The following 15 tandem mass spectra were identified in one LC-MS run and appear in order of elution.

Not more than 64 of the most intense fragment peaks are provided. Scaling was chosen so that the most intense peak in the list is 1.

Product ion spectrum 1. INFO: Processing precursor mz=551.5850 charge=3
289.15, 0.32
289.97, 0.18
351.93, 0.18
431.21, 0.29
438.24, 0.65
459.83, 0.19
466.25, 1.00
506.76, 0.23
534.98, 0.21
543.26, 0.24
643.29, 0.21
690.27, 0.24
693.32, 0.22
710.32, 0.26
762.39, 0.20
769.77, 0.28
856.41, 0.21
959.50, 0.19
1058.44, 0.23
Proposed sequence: GAALHQDYSDEPGHR - good
PTMs: none; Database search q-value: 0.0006; Observed mass: 1651.733 Da
Fragment annotation: 466.25 -> y4; 289.15 -> y5-H2O++; 710.32 -> y6; 1058.44 -> b10; 856.41 -> b8

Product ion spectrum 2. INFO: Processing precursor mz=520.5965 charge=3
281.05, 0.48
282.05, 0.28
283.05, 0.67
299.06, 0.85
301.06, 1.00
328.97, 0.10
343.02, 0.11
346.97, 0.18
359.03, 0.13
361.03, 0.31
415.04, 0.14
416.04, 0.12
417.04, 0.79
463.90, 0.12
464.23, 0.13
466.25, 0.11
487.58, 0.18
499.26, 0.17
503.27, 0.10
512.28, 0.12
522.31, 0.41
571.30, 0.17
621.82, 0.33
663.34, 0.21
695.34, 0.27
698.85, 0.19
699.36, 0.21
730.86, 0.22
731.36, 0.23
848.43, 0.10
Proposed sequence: VAM(ox)THRPGGVYEAR - good
PTMs: oxidation on M3; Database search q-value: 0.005; Observed mass: 1558.768 Da
Fragment annotation: 621.82 -> y11++; 695.34 -> y12++; 731.36 -> y13++ iso1; 730.86 -> y13++; 663.34 -> y12-CH4SO++; 487.58 -> y13+++; 499.26 -> parent-CH4SO+++; 571.30 -> y10++; 464.23 -> y12+++ iso1; 463.90 -> y12+++; 848.43 -> y8

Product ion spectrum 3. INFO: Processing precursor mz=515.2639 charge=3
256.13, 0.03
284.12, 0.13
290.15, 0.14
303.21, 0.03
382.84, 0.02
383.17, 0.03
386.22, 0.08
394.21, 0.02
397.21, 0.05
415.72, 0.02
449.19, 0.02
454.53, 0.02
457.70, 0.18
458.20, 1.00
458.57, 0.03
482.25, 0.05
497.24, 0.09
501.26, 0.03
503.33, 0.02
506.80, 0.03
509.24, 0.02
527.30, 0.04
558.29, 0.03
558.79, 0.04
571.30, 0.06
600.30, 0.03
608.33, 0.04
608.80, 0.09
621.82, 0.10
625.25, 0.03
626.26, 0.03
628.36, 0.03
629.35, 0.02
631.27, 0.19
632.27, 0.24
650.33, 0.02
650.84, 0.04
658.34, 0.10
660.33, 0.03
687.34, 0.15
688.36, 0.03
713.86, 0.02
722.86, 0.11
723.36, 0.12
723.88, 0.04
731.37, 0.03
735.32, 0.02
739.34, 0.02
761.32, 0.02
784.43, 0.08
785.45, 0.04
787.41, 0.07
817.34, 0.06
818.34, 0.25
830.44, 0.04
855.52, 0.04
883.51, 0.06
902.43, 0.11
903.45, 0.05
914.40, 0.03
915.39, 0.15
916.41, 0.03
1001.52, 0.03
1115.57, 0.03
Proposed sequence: VEVTNVDGTDNPRK - good
PTMs: none; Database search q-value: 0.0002; Observed mass: 1542.770 Da
Fragment annotation: 723.36 -> y13++ iso1; 722.86 -> y13++; 902.43 -> y8; 658.34 -> y12++; 608.80 -> y11++; 787.41 -> y7; 482.25 -> y13+++; 558.79 -> y10++ iso1; 558.29 -> y10++; 1001.52 -> y9; 501.26 -> y9++; 1115.57 -> y10; 600.30 -> y11-NH3++; 394.21 -> y7++; 713.86 -> y13-H2O++; 629.35 -> y5

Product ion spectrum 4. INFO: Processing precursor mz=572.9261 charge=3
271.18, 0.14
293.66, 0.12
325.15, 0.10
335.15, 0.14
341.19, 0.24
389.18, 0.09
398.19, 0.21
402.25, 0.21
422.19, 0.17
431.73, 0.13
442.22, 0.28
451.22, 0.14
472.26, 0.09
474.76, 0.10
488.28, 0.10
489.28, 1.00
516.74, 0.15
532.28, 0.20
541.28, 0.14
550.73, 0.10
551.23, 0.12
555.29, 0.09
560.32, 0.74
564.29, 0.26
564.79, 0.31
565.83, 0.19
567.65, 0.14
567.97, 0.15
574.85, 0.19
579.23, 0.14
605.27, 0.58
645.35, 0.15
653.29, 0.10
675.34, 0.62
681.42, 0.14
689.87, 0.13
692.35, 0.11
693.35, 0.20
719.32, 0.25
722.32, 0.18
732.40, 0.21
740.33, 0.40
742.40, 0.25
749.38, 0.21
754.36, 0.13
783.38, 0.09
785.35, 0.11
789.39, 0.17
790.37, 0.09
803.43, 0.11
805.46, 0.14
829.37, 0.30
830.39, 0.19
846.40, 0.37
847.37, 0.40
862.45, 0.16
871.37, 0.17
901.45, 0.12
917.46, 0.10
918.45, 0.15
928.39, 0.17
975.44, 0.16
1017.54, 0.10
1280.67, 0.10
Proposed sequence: IEGHTDSMGNDASNLR - firm
PTMs: none; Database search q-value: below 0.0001; Observed mass: 1715.756 Da
Fragment annotation: 489.28 -> y4; 560.32 -> y5; 675.34 -> y6; 740.33 -> b7; 846.40 -> y8; 829.37 -> y8-NH3; 402.25 -> y3; 722.32 -> b7-H2O; 928.39 -> b9; 789.39 -> y7; 871.37 -> b8; 579.23 -> b11++; 271.18 -> y2-NH3; 653.29 -> b6; 472.26 -> y4-NH3
Looks chimeric with: GLGAGANPEM(ox)GR, 2+, precursor 573.27. Ions: 605.27 -> y5; 719.32 -> y6; 847.37 -> y8; 975.44 -> y10

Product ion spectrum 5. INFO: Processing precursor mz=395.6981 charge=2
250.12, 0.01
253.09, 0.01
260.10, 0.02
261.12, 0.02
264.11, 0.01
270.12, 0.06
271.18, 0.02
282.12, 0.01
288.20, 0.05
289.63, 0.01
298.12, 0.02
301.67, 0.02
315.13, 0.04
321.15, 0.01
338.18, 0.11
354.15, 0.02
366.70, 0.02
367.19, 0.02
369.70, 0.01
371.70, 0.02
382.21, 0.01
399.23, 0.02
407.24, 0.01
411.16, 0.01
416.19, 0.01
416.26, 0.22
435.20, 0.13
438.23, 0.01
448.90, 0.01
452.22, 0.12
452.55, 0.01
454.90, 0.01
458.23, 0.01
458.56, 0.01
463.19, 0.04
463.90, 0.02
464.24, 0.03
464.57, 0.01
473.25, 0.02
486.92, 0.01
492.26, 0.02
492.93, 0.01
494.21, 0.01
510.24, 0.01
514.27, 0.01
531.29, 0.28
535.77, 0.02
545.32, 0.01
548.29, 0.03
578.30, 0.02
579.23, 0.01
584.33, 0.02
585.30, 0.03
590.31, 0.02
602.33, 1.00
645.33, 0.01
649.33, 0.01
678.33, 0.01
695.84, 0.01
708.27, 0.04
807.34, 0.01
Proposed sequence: GMADQLR - firm
PTMs: none; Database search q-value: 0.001; Observed mass: 789.382 Da
Fragment annotation: 602.33 -> y5; 531.29 -> y4; 416.26 -> y3; 288.20 -> y2; 315.13 -> int(ADQ); 585.30 -> y5-NH3; 367.19 -> y6++; 399.23 -> y3-NH3; 271.18 -> y2-NH3; 260.10 -> b3; 301.67 -> y5++; 514.27 -> y4-NH3

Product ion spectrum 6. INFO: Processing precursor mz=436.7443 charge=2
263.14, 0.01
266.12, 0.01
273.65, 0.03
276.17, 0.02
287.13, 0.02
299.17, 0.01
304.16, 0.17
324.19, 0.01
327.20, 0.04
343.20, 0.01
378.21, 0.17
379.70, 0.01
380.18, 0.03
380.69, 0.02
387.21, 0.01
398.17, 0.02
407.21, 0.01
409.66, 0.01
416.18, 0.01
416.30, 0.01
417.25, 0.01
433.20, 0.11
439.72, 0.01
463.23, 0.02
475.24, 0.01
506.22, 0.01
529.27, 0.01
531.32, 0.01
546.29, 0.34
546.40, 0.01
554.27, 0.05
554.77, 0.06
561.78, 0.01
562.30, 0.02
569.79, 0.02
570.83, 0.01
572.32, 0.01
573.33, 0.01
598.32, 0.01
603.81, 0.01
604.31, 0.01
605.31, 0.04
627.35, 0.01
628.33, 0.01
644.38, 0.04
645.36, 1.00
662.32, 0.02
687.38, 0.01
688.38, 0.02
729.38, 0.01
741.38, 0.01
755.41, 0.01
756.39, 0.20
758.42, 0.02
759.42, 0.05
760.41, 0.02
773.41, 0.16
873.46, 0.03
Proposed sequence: VQVLEER - firm
PTMs: none; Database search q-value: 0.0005; Observed mass: 871.474 Da
Fragment annotation: 645.36 -> y5; 546.29 -> y4; 756.39 -> y6-NH3; 378.21 -> y6-H2O++; 304.16 -> y2; 773.41 -> y6; 433.20 -> y3; 327.20 -> b3; 273.65 -> y4++; 287.13 -> y2-NH3; 628.33 -> y5-NH3; 387.21 -> y6++; 416.18 -> y3-NH3; 529.27 -> y4-NH3; 627.35 -> y5-H2O

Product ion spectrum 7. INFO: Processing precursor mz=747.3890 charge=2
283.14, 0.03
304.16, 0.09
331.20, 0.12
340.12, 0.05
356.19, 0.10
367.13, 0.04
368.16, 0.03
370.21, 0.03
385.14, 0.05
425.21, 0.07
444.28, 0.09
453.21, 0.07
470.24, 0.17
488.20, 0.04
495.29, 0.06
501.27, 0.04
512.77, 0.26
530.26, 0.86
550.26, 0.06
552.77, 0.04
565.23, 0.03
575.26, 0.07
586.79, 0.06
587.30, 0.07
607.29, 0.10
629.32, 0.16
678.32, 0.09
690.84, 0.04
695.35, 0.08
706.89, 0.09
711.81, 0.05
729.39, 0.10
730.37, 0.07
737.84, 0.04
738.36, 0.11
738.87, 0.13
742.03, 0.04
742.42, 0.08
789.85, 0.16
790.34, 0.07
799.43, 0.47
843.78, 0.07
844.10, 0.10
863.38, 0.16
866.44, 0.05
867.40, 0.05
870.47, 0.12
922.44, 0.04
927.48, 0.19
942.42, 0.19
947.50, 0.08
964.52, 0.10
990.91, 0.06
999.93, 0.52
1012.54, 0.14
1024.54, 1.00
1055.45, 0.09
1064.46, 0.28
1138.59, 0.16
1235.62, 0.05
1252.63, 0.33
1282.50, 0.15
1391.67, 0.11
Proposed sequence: LQNNPGAGLVPEER - firm
PTMs: none; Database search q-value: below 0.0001; Observed mass: 1492.763 Da
Fragment annotation: 1024.54 -> y10; 530.26 -> y4; 799.43 -> y7; 1252.63 -> y12; 512.77 -> y10++; 927.48 -> y9; 470.24 -> b4; 1138.59 -> y11; 629.32 -> y5; 738.87 -> parent-NH3++; 870.47 -> y8; 607.29 -> b6-NH3; 356.19 -> b3; 964.52 -> b10; 678.32 -> b7-NH3; 304.16 -> y2; 742.42 -> y6; 695.35 -> b7; 947.50 -> b10-NH3; 453.21 -> b4-NH3; 550.26 -> b5-NH3; 495.29 -> int(PGAGLV); 1235.62 -> y12-NH3; 690.84 -> y13++; 283.14 -> int(PGAG)

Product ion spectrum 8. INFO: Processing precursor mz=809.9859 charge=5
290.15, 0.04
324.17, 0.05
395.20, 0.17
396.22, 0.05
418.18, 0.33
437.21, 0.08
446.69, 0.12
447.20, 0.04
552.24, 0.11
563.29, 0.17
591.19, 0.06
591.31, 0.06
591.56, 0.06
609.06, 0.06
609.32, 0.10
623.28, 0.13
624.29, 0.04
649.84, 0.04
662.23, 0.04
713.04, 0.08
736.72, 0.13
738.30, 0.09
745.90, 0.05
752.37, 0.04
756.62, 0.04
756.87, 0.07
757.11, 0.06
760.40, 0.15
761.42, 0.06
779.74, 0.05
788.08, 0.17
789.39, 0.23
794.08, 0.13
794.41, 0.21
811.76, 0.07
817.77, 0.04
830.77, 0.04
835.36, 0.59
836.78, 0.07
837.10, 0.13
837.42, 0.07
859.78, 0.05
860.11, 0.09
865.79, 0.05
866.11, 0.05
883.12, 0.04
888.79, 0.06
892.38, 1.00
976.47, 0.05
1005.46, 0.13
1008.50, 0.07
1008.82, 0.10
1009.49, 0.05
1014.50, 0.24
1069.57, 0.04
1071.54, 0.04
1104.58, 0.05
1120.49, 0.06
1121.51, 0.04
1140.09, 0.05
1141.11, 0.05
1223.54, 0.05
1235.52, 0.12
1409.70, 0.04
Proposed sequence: HSVAPAPEPEPAKRPATTVAEAATAGSSEDDLGPDADFDR - firm
PTMs: none; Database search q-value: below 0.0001; Observed mass: 4044.893 Da
Fragment annotation: 892.38 -> y8; 835.36 -> y7; 418.18 -> y7++; 1014.50 -> b31+++; 789.39 -> b8; 794.41 -> b24+++ iso1; 563.29 -> b6; 395.20 -> b4; 760.40 -> b23+++; 736.72 -> b22+++; 1005.46 -> y9; 794.08 -> b24+++; 623.28 -> y5; 446.69 -> y8++; 1235.52 -> y11; 552.24 -> y4; 738.30 -> y6; 713.04 -> b21+++; 437.21 -> y3; 836.78 -> b26+++; 1120.49 -> y10; 1104.58 -> b22++; 1140.09 -> b23++; 324.17 -> b3; 865.79 -> b27+++; 290.15 -> y2; 817.77 -> b25+++

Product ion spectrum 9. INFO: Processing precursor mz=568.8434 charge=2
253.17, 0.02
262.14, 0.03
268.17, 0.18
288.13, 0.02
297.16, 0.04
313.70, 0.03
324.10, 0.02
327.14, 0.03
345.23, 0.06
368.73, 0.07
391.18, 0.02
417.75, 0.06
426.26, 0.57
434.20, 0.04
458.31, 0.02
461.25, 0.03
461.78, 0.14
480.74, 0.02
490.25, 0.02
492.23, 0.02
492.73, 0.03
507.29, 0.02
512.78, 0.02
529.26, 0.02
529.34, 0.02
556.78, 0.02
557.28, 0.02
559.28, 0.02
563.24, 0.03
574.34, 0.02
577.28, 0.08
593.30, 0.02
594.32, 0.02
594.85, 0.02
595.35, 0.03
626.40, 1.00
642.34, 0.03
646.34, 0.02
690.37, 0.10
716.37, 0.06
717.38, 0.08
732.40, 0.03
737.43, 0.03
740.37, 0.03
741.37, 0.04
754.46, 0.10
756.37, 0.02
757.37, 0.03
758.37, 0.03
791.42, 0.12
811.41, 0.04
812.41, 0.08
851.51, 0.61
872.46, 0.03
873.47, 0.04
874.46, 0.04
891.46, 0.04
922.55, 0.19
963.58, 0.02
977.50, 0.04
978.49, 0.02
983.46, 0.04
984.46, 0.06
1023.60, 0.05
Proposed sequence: LTAPQPALGIR - firm
PTMs: none; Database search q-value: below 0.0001; Observed mass: 1135.672 Da
Fragment annotation: 626.40 -> y6; 851.51 -> y8; 426.26 -> y8++; 922.55 -> y9; 268.17 -> b3-H2O; 461.78 -> y9++; 754.46 -> y7; 417.75 -> y8-NH3++; 345.23 -> y3; 1023.60 -> y10; 297.16 -> int(APQ); 737.43 -> y7-NH3; 313.70 -> y6++; 458.31 -> y4
Looks chimeric with: IRFPSDVGLGIKPVSHEGSDR, 4+, precursor 567.30. Ions: 434.20 -> y4; 716.37 -> b6; 872.46 -> b8; 983.46 -> y9

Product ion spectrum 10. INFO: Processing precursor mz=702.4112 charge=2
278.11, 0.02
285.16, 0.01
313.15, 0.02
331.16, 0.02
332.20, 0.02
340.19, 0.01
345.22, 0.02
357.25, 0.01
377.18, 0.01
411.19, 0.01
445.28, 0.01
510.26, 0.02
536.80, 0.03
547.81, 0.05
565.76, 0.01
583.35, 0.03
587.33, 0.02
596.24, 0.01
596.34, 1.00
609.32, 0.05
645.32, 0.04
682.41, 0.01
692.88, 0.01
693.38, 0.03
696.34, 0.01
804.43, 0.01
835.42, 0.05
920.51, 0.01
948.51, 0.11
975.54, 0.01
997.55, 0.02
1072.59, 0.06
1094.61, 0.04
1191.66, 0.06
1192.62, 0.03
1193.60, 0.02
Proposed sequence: IVPPSEVVPEIPK - firm
PTMs: none; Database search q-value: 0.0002; Observed mass: 1402.808 Da
Fragment annotation: 596.34 -> y11++; 1191.66 -> y11; 609.32 -> int(PPSEVV); 547.81 -> y10++; 1094.61 -> y10; 583.35 -> y5; 997.55 -> y9; 587.33 -> y11-H2O++; 510.26 -> int(PPSEV); 357.25 -> y3; 682.41 -> y6; 340.19 -> int(PEI); 411.19 -> int(PPSE)

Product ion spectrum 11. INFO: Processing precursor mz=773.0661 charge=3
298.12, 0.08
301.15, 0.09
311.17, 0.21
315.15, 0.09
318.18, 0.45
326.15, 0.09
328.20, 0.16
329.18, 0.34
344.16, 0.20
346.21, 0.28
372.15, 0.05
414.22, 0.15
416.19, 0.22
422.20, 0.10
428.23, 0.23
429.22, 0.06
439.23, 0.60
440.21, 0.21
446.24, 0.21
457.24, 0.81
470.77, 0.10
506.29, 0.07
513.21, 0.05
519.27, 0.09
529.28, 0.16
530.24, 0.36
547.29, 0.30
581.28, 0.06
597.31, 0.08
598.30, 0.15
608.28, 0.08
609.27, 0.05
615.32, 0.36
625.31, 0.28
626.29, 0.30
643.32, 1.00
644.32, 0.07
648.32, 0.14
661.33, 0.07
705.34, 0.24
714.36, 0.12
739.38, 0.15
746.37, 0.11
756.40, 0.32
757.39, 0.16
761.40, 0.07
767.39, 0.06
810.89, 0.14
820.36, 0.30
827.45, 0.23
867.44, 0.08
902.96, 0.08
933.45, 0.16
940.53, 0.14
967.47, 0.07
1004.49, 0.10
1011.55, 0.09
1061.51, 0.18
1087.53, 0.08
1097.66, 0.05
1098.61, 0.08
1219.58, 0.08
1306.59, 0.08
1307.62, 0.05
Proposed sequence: ERMPTVLLASGTGALDGEALC(cam)R - good
PTMs: carbamidomethylation on C21; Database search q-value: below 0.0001; Observed mass: 2316.176 Da
Fragment annotation: 329.18 -> int(LASG); 820.36 -> y7; 705.34 -> y6; 827.45 -> b7; 1061.51 -> y10; 933.45 -> y8; 414.22 -> b7++; 648.32 -> y5; 940.53 -> b8; 714.36 -> b6; 1004.49 -> y9; 470.77 -> b8++; 519.27 -> y4; 1011.55 -> b9; 1306.59 -> y13; 1219.58 -> y12; 1098.61 -> b10; 506.29 -> b9++; 767.39 -> parent-NH3+++

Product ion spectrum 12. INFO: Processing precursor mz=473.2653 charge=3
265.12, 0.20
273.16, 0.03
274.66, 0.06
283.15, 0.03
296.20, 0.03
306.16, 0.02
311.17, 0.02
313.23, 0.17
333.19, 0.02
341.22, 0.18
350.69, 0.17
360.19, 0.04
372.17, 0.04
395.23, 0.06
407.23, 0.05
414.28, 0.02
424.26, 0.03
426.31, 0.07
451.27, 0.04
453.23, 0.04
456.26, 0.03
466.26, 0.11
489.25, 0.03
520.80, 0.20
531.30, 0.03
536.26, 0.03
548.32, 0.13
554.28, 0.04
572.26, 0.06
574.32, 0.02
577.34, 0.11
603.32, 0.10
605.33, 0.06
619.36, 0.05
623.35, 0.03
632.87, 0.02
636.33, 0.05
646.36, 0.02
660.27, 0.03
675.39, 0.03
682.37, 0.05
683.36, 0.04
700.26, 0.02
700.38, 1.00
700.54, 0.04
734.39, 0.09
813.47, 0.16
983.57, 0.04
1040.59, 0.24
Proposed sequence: YTLGGLLPHAFTK - firm
PTMs: none; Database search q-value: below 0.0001; Observed mass: 1416.774 Da
Fragment annotation: 700.38 -> y6; 1040.59 -> y10; 520.80 -> y10++; 265.12 -> b2; 341.22 -> int(LGGL); 350.69 -> y6++; 813.47 -> y7; 577.34 -> y11++; 466.26 -> y4; 603.32 -> y5; 395.23 -> y3; 605.33 -> b6; 682.37 -> y6-H2O; 407.23 -> y7++; 619.36 -> y12-NH3++; 636.33 -> b12++; 360.19 -> b3-H2O; 683.36 -> y6-NH3; 983.57 -> y9; 306.16 -> int(PHA)

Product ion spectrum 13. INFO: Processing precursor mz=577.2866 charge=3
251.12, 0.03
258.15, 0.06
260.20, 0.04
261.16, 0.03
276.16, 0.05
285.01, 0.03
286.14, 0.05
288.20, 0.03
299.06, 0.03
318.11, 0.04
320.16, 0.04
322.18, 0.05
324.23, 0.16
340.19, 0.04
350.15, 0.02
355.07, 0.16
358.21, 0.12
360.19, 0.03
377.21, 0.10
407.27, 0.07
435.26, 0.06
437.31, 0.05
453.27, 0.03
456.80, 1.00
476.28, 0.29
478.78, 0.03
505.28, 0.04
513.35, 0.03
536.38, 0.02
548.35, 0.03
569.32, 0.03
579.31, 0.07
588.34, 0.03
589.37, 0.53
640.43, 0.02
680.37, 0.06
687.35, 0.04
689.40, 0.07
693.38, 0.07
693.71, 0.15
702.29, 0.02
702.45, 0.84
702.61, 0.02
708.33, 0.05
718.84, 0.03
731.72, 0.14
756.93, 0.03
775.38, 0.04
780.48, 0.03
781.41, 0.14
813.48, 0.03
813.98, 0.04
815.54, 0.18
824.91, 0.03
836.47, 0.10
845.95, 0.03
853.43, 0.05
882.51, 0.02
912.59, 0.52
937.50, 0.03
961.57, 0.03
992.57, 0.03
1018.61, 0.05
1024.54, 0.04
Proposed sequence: GEVMFAASGVTTGDFLK - good
PTMs: none; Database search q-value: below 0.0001; Observed mass: 1728.838 Da
Fragment annotation: 781.41 -> y7; 579.31 -> y5; 407.27 -> y3; 258.15 -> a3; 680.37 -> y6; 286.14 -> b3; 1024.54 -> y10; 260.20 -> y2; 937.50 -> y9
Looks chimeric with: ELPIIIVTTR, 2+, precursor 577.86. Ions: 340.19 -> b3; 377.21 -> y3; 453.27 -> b4; 476.28 -> y4; 589.37 -> y5; 702.45 -> y6; 815.54 -> y7; 912.59 -> y8

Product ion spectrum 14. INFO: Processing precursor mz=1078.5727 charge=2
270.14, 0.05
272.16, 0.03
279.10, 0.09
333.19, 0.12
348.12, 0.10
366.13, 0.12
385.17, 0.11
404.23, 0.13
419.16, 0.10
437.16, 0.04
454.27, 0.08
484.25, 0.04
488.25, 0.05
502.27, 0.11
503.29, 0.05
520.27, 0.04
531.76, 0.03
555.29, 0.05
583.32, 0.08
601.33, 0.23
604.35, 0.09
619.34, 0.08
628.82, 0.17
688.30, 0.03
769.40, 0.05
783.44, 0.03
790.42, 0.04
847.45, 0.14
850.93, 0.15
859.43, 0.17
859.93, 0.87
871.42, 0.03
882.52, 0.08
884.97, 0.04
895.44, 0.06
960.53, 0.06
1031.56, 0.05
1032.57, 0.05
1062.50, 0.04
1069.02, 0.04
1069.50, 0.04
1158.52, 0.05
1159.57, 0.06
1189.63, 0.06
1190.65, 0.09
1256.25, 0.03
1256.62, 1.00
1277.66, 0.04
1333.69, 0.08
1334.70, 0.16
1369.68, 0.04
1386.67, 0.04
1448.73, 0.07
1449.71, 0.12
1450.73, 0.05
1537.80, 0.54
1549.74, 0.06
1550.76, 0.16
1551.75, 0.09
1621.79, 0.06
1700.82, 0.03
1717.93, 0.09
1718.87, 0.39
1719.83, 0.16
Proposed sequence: SAIFTVPALPPPPPSEPGPER - good
PTMs: none; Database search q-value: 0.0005; Observed mass: 2155.131 Da
Fragment annotation: 1256.62 -> y12; 1537.80 -> y15; 601.33 -> b6-H2O; 628.82 -> y12++; 502.27 -> b5-H2O; 619.34 -> b6; 1159.57 -> y11; 769.40 -> y15++; 555.29 -> y5; 520.27 -> b5; 531.76 -> y10++; 272.16 -> b3
Looks chimeric with: YDSAPATDGSGTALGWTVAWK, 2+, precursor 1077.51. Ions: 279.10 -> b2; 333.19 -> y2; 366.13 -> b3; 404.23 -> y3; 437.16 -> b4; 604.35 -> y5; 790.42 -> y6; 847.45 -> y7; 960.53 -> y8; 1031.56 -> y9; 1189.63 -> y11; 1333.69 -> y13

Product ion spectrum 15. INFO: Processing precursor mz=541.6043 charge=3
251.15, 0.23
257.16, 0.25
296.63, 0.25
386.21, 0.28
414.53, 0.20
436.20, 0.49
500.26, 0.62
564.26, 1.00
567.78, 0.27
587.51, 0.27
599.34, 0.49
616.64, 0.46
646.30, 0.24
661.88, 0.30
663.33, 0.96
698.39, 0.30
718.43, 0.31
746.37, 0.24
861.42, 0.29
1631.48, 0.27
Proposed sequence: ILDFWGEVVQM(ox)NR - good
PTMs: oxidation on M11; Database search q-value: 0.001; Observed mass: 1621.791 Da
Fragment annotation: 564.26 -> y4; 663.33 -> y5; 500.26 -> y4-CH4SO; 436.20 -> y3; 861.42 -> b7; 567.78 -> y9++; 646.30 -> y5-NH3; 746.37 -> y12-H2O++

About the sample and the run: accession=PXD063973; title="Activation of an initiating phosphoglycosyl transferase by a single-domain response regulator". The sample comes from Myxococcus xanthus DK 1622. Sample conditions: strain: DK1622 background; material: cells. The proteins had been digested by trypsin. The spectra come from Orbitrap Exploris 480, and fragmentation was by HCD.